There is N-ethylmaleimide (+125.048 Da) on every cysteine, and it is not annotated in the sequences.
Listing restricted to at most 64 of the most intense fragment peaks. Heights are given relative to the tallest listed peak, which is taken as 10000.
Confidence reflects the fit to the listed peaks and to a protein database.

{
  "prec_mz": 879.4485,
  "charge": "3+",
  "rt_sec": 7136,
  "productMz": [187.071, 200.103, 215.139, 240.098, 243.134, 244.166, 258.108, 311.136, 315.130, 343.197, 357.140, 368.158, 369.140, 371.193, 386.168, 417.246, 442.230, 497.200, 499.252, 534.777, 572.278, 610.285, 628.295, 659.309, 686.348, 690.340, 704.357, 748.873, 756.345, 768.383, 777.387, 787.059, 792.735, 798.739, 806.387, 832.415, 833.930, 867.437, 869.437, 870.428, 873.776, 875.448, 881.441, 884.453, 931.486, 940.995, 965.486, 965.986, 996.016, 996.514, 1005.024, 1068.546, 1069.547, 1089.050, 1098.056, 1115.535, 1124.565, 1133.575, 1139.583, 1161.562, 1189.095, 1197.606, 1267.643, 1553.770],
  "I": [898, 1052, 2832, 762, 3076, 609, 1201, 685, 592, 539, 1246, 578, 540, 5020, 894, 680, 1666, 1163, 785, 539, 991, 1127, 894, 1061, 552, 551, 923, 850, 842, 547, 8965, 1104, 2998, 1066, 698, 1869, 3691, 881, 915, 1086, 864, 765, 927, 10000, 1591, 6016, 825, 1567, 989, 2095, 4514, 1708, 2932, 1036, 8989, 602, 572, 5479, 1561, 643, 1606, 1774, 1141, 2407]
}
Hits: {"LEQAGEQLTIGTQQAHVQSAELER": "secure"}
Modified residues: none | Elemental formula: C110H182N34O41 | Error: +1.3 ppm | Intensity explained: 83% | Backbone bonds with an ion: 17 of 23 | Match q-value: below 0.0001 | Residues the ladder does not order: L1-E2, T12-Q13, S19-E21, L22-R24
Assigned peaks: 417.246 (y3), 704.357 (y6), 832.415 (y7), 931.486 (y8), 1068.546 (y9), 534.777 (y9²⁺), 1139.583 (y10), 1267.643 (y11), 748.873 (y13²⁺), 1553.770 (y14), 777.387 (y14²⁺), 833.930 (y15²⁺), 884.453 (y16²⁺), 940.995 (y17²⁺), 1005.024 (y18²⁺), 1069.547 (y19²⁺), 1098.056 (y20²⁺), 1133.575 (y21²⁺), 1197.606 (y22²⁺), 798.739 (y22³⁺), 243.134 (b2), 371.193 (b3), 442.230 (b4), 499.252 (b5), 628.295 (b6), 869.437 (b8), 686.348 (y6-H2O), 768.383 (y14-H2O²⁺), 875.448 (y16-H2O²⁺), 996.016 (y18-H2O²⁺), 996.514 (y18-NH3²⁺), 1089.050 (y20-H2O²⁺), 1124.565 (y21-H2O²⁺), 1189.095 (y22-NH3²⁺), 610.285 (b6-H2O), 215.139 (a2), 343.197 (a3), 873.776 (parent-NH3³⁺), 187.071 (GE internal), 200.103 (QA internal), 240.098 (EQ-H2O internal), 258.108 (EQ internal), 315.130 (GEQ internal), 386.168 (EQAG internal)

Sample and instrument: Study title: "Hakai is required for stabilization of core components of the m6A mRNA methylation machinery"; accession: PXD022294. The specimen is from Drosophila melanogaster. Experimental condition: strain: S2R+; material: cells; genotype: control knockdown (lacZ dsRNA). The sample was digested using trypsin. Acquisition: HCD on Q Exactive Plus.